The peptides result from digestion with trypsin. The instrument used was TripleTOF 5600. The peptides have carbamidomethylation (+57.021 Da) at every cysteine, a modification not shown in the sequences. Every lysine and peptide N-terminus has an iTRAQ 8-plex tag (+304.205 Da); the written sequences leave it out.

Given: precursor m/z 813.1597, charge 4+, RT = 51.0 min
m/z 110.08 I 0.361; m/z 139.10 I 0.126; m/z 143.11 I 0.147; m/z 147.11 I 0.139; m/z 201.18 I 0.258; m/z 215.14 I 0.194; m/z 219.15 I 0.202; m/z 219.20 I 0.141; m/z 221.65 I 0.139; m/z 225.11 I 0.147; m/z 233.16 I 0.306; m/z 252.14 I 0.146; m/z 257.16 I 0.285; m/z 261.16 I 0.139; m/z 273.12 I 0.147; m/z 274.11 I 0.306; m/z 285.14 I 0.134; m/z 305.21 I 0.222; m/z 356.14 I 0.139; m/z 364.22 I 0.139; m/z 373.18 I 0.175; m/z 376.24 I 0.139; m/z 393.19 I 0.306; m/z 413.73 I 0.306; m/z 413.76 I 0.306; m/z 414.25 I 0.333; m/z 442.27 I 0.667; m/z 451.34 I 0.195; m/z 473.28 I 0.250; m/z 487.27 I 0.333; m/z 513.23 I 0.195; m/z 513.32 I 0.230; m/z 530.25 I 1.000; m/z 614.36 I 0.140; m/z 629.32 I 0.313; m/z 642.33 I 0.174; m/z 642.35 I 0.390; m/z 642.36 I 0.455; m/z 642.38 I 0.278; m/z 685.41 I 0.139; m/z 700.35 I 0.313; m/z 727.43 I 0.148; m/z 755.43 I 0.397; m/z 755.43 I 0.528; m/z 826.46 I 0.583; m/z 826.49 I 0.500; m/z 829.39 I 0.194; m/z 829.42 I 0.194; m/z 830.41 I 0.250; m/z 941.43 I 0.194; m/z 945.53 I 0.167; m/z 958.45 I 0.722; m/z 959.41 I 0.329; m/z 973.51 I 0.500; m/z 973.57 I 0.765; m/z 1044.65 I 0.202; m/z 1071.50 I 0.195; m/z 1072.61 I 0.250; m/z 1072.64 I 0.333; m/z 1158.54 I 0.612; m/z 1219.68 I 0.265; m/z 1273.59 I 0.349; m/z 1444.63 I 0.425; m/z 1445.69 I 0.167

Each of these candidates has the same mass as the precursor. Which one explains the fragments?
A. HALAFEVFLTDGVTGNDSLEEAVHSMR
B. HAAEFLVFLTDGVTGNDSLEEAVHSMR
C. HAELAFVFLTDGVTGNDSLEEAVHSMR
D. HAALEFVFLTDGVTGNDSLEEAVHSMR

Answer: C

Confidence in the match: very high, 99%
Peak identities:
- 233.16: int. FL-CO
- 257.16: b2²⁺
- 261.16: int. FL
- 273.12: int. TGN
- 305.21: tag ion
- 356.14: int. HSM
- 393.19: y3
- 442.27: b1
- 487.27: b6²⁺
- 513.23: y4-NH3
- 513.32: b2
- 530.25: y4
- 614.36: a3
- 629.32: y5
- 642.35: b3
- 700.35: y6
- 755.43: b4
- 826.46: b5
- 829.39: y7
- 941.43: y8-NH3
- 958.45: y8
- 1072.61: b7
- 1158.54: y10
- 1219.68: b8
- 1273.59: y11
- 1444.63: y13